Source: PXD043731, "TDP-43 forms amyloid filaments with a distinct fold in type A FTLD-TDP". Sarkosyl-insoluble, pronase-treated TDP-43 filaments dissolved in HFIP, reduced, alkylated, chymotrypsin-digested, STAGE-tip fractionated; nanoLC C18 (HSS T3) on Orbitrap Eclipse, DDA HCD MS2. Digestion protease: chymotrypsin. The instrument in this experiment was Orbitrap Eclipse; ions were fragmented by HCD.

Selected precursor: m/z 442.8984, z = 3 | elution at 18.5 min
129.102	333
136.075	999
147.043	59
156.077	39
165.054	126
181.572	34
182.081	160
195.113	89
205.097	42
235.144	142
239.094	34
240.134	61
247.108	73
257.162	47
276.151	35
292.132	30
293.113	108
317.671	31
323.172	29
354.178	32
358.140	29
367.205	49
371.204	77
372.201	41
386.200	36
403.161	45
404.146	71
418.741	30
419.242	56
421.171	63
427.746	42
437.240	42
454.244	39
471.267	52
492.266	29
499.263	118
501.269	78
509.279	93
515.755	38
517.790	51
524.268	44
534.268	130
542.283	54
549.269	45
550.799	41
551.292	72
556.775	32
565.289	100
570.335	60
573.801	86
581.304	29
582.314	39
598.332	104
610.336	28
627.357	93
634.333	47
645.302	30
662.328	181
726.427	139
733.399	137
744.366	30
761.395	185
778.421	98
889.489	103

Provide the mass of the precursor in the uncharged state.
1325.673 Da, i.e. (m/z − 1.00728) × 3.

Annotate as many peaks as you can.
imm Y at 136.075; y1 at 182.081; a2 at 235.144; KQ internal at 257.162; y2-H2O at 292.132; y2-NH3 at 293.113; VRD internal at 371.204; b3 at 419.242; y3-NH3 at 421.171; VRDQ internal at 499.263; b8++ at 509.279; y8-NH3++ at 524.268; b4 at 534.268; y4-NH3 at 549.269; y9-NH3++ at 573.801; y9++ at 582.314; a5 at 634.333; b5-NH3 at 645.302; b5 at 662.328; a6 at 733.399; b6-NH3 at 744.366; b6 at 761.395; b7 at 889.489

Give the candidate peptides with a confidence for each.
YVRDQVKQQY [confident, 99%]

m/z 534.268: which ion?
The peak at m/z 534.268 is assigned to b4, which represents the first 4 residues (YVRD), charge 1+.

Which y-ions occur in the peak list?
y1 and y9.